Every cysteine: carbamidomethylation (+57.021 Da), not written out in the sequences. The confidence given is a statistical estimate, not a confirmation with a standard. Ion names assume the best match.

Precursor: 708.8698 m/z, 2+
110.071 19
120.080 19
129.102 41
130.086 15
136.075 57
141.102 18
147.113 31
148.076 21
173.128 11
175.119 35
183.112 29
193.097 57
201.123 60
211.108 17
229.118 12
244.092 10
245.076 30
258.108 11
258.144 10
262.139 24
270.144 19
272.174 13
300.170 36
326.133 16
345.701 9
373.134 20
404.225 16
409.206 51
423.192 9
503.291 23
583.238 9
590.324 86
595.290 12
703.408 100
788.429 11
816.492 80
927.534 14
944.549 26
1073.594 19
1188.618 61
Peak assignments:
- y6, 703.408
- y5, 590.324
- y7, 816.492
- y10, 1188.618
- a2, 201.123
- y1, 175.119
- int DQ[Deamidated], 245.076
- y8, 944.549
- y4, 503.291
- int DQ[Deamidated]Q, 373.134
- y9, 1073.594
- b2-H2O, 211.108
- b3-H2O, 326.133
- y3, 404.225
- b2, 229.118
- int Q[Deamidated]Q, 258.108
- b5-H2O, 583.238
Top candidate: EVDQ[Deamidated]QLLSVQTR
Reliability: near certain, 99%
Modifications: deamidation on Q4; Formula: C59H101N17O23; Monoisotopic mass: 1415.7256 Da; Precursor mass error: -0.4 ppm; Bond coverage: 9 of 11; Taxon: Homo sapiens; Stretches of unproven order: E1-V2, Q10-T11

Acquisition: Taxonomy: Homo sapiens. The sample: clinical group: histologically normal; time: adult; material: platelets; extract: SDS-PAGE gel protein fractionation; method: gel fractionation, LTQ Orbitrap Elite; fraction: 15. Proteins were proteolysed with trypsin. How were the ions fragmented? By HCD.